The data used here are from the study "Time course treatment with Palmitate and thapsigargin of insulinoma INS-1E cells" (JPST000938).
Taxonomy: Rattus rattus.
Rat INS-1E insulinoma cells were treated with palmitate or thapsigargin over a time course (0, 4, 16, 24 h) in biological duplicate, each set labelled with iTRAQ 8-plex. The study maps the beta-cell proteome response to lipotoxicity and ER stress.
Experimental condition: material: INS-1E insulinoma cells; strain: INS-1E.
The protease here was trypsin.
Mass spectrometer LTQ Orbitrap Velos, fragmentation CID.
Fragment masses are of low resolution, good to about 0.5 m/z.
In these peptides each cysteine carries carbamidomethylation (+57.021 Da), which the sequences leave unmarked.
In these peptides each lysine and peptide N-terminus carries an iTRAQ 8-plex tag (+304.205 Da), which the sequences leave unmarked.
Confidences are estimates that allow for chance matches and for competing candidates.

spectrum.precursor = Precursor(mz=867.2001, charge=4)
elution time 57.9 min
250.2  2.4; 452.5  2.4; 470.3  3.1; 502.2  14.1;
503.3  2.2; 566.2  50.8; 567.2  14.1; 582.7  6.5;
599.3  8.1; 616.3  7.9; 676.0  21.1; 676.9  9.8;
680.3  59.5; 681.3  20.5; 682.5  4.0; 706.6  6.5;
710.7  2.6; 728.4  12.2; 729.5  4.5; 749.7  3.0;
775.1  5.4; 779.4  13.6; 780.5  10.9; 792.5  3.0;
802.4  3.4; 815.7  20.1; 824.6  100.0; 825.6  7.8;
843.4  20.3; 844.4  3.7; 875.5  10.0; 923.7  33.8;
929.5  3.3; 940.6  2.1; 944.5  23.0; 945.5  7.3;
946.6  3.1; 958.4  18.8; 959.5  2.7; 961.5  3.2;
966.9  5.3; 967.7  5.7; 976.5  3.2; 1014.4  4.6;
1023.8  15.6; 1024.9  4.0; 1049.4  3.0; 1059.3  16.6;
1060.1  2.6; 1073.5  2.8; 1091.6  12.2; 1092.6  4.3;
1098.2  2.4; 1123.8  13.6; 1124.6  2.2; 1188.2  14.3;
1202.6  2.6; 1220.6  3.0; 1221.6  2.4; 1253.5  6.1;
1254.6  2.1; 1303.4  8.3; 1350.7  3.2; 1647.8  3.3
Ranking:
1. EKNAIGEPTVPSTLAEEFTYNPFM(ox)R (0.99)
Modified residues: oxidation on M24; Monoisotopic mass: 3464.7747 Da; Share of listed intensity explained: 67%; Bond coverage: 11 of 24; Precursor neutral mass: 3464.771 Da; Stretches of unproven order: E1-E7, P8-T9, P11-L14, P22-R25
Identified fragments:
566.2	y4
567.2	y4 isotope
676.0	b7++
680.3	y5
681.3	y5 isotope
775.1	b9++
815.7	b10-H2O++
824.6	b10++
843.4	y6
844.4	y6 isotope
944.5	y7
945.5	y7 isotope
958.4	b13-H2O++ or b13-NH3++
1023.8	b14++
1059.3	b15++
1073.5	y8-H2O
1091.6	y8
1092.6	y8 isotope
1123.8	b16++
1188.2	b17++
1202.6	y9-H2O
1220.6	y9
1221.6	y9 isotope
1303.4	b19-H2O++
1350.7	b7
1647.8	b10